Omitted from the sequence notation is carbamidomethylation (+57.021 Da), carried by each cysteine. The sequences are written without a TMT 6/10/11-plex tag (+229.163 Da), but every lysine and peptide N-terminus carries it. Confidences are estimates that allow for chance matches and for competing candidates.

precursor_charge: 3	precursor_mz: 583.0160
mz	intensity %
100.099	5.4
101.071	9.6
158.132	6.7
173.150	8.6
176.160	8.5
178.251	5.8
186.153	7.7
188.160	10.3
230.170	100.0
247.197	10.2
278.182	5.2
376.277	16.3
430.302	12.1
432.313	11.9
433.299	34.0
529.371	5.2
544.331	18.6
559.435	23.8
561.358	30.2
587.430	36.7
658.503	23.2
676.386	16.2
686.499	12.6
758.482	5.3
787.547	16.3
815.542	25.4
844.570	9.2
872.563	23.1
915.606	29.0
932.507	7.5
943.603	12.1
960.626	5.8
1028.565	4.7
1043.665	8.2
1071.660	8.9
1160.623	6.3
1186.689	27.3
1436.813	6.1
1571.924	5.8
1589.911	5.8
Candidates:
#1 KVEGAQN(deam)QGK - 99%
Mods: deamidation on N7
Elemental formula: C67[13C]12H134N17[15N]3O23
Calculated mass: 1746.0244 Da
Precursor mass error: +1.0 ppm
Share of listed intensity explained: 79%
Protein match: Ribosome-binding protein 1 (RRBP1, Q9P2E9)
Peaks accounted for:
ion	m/z
y1	376.277
y2	433.299
y3	561.358
y4	676.386
y7	932.507
y9	1160.623
b1	587.430
b2	686.499
b3	815.542
b4	872.563
b5	943.603
b6	1071.660
b7	1186.689
y3-NH3	544.331
a1	559.435
a2	658.503
a3	787.547
a4	844.570
a5	915.606
a6	1043.665
immonium Q	101.071
whole tag	230.170

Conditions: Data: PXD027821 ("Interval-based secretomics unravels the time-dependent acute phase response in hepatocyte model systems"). The sample was obtained from Homo sapiens. Secretomes dried, processed by SP3, digested with trypsin/LysC, TMT-labelled, pooled, high-pH reversed-phase fractionated into 8 fractions; nanoLC C18 50 cm, DDA on Q Exactive Plus or Orbitrap Fusion Lumos. Proteolysis: trypsin.